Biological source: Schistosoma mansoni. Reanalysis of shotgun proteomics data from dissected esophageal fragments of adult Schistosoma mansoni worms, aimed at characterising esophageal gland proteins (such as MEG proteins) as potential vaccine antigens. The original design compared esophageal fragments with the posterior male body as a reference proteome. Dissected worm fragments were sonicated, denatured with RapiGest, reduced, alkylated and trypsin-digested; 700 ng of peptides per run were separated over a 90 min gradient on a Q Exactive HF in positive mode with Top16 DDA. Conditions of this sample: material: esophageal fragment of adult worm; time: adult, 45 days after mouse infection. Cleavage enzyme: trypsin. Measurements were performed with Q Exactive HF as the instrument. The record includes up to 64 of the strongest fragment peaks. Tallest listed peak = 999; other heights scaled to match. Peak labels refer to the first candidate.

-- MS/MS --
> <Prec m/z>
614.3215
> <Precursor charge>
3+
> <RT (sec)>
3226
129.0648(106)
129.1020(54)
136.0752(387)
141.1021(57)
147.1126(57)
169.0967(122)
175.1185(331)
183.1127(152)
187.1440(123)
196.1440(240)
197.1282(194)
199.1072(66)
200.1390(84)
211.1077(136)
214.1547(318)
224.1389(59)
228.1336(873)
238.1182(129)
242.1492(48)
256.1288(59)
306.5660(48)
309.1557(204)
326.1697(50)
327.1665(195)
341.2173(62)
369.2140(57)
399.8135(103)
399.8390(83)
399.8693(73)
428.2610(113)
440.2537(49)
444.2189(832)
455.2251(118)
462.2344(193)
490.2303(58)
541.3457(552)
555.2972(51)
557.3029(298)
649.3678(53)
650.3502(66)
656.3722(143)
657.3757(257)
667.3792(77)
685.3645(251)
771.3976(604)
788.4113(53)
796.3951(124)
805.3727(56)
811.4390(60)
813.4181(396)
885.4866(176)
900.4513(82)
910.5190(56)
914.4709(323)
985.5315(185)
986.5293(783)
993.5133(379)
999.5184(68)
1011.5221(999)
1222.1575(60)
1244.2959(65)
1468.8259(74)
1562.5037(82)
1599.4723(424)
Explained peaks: y1 +R = 175.1185; y4 +PGD = 444.2189; y5 +L = 557.3029; y6 +Q = 685.3645; y7 +Q = 813.4181; y8 +T = 914.4709; y9 +P = 1011.5221; b2 +LN = 228.1336; b3 +L = 341.2173; b7 = 667.3792; y7-NH3 = 796.3951; y9-H2O = 993.5133; b2-NH3 = 211.1077; b7-H2O = 649.3678; b7-NH3 = 650.3502; a2 = 200.1390; internal-PA-CO = 141.1021; internal-PA = 169.0967; internal-PT = 199.1072; internal-QL-CO = 214.1547; internal-PAS-H2O = 238.1182; internal-QL = 242.1492; internal-PAS = 256.1288; internal-PTQ-H2O = 309.1557; internal-PTQ = 327.1665; internal-LPAS = 369.2140; internal-PTQQ = 455.2251; internal-YPTQ = 490.2303; imm(Y) = 136.0752
Top candidate: LNLPASAYPTQQLPGDR, probability 99%
Molecular formula: C81H129N23O26 | Theoretical neutral mass: 1839.9479 Da | Share of listed intensity explained: 56% | Backbone bonds with an ion: 10 of 16 | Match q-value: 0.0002 | From protein: Beta'-coat protein (A0A3Q0KCM5) | Protein positions: 836-852 | Organism: Schistosoma mansoni